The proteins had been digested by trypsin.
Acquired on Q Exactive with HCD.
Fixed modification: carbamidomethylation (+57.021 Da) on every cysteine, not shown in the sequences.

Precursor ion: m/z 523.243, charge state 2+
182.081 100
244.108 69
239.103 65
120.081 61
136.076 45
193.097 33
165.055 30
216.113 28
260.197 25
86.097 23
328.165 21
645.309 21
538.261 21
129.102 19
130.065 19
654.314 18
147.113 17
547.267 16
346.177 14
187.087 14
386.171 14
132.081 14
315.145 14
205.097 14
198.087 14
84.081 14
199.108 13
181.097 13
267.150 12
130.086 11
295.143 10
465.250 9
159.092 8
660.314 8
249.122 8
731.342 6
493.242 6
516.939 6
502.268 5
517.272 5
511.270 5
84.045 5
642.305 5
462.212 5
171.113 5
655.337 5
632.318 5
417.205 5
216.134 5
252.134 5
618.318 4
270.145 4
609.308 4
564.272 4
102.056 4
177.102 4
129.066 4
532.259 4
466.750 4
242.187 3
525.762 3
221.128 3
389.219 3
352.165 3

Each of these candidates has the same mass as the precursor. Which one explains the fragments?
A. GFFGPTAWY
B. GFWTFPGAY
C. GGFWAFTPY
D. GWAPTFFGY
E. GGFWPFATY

Answer: D

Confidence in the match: secure
Peak assignments:
- 182.081: y1
- 239.103: y2
- 386.171: y3
- 731.342: y6
- 244.108: b2
- 315.145: b3
- 660.314: b6
- 642.305: b6-H2O
- 216.113: a2
- 632.318: a6
- 171.113: internal PT-CO
- 177.102: internal FG-CO
- 181.097: internal PT-H2O
- 199.108: internal PT
- 205.097: internal FG
- 221.128: internal TF-CO
- 249.122: internal TF
- 252.134: internal APT-H2O
- 267.150: internal FF-CO
- 270.145: internal APT
- 295.143: internal FF
- 328.165: internal PTF-H2O
- 346.177: internal PTF
- 352.165: internal FFG
- 493.242: internal PTFF
- 120.081: imm(F)
- 136.076: imm(Y)
- 159.092: imm(W)